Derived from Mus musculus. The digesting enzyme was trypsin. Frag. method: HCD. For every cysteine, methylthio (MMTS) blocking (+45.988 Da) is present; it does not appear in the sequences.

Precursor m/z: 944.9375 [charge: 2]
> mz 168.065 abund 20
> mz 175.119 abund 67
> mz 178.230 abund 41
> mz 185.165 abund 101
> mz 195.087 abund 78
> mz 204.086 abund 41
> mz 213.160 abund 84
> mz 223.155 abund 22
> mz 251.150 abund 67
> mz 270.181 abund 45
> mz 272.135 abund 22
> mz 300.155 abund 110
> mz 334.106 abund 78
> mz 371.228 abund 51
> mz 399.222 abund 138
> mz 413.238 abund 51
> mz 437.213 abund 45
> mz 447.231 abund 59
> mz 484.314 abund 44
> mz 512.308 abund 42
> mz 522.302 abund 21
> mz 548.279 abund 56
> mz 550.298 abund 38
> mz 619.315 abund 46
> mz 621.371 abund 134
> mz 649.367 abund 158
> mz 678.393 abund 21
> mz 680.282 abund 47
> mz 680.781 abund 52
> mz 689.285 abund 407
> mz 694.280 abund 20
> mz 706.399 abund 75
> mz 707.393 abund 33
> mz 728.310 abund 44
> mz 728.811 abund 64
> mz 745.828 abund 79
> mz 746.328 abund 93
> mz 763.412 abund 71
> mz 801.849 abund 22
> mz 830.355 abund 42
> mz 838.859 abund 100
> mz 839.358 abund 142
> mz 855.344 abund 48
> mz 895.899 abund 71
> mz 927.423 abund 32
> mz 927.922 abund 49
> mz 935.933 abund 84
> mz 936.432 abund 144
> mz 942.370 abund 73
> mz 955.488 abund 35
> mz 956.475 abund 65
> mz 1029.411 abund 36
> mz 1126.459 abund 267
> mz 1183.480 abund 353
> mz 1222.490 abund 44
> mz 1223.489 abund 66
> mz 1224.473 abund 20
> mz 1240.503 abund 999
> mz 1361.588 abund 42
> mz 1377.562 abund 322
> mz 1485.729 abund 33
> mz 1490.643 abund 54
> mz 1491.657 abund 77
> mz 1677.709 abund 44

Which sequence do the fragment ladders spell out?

Precursor at m/z 944.9375 and 2+, hence neutral mass 1887.860 Da.

y series, C-terminal residue first, counted from water plus a proton (19.018):
y1 175.119: +156.101 = R
y? 447.231: +272.112 = an open gap
y? 548.279: +101.048 = T
y? 619.315: +71.036 = A
y? 855.344: +236.029 = a gap that fits C(+45.99) + S (order open)
y? 942.370: +87.026 = S
y? 1029.411: +87.041 = S
y? 1126.459: +97.048 = P
y? 1183.480: +57.021 = G
y? 1240.503: +57.023 = G
y? 1377.562: +137.059 = H
y? 1490.643: +113.081 = L/I
The last y ion falls 398.22 short of MH+, which corresponds to an open gap

b ladder, starting at 1.007 for a proton, read from the N-terminus:
b2 213.160: +212.153 = a gap that fits L/I + V (order open)
b3 270.181: +57.021 = G
b4 399.222: +129.041 = tentatively E
b5 512.308: +113.086 = L/I
b6 649.367: +137.059 = H
b? 763.412: +114.045 = tentatively N, or G + G

Together the steps give [gap 212.153]G[gap 129.041]LHGGPSS[gap 236.029]AT[gap 272.112]R, with each open stretch written as its mass. L is written for L/I.

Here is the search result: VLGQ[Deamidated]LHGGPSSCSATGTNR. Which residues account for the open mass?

- VL: calculated 212.152, observed 212.153
- Q[Deamidated]: calculated 129.043, observed 129.041
- C[Methylthio]S: calculated 236.029, observed 236.029
- GTN: calculated 272.112, observed 272.112
Its calculated mass is 1887.857 Da, and the precursor gives 1887.860.

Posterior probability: 99%
Assignments: 175.12: y1, 185.17: a2, 195.09: int HG, 213.16: b2, 223.16: int LH-CO, 251.15: int LH, 270.18: b3, 272.14: y2-NH3, 300.16: int LGQ[Deamidated], 371.23: a4, 399.22: b4, 413.24: int LGQ[Deamidated]L, 437.21: int GQ[Deamidated]LH, 447.23: y4, 484.31: a5, 512.31: b5, 548.28: y5, 619.32: y6, 621.37: a6, 649.37: b6, 680.28: y14-H2O++, 680.78: y14-H2O++ iso1, 689.29: y14++, 745.83: y15++, 746.33: y15++ iso1, 763.41: b8, 838.86: y17++, 839.36: y17++ iso1, 855.34: y8, 935.93: prec-H2O++, 936.43: prec-H2O++ iso1, 942.37: y9, 1029.41: y10, 1126.46: y11, 1183.48: y12, 1222.49: y13-H2O, 1240.50: y13, 1377.56: y14, 1490.64: y15, 1491.66: y15 iso1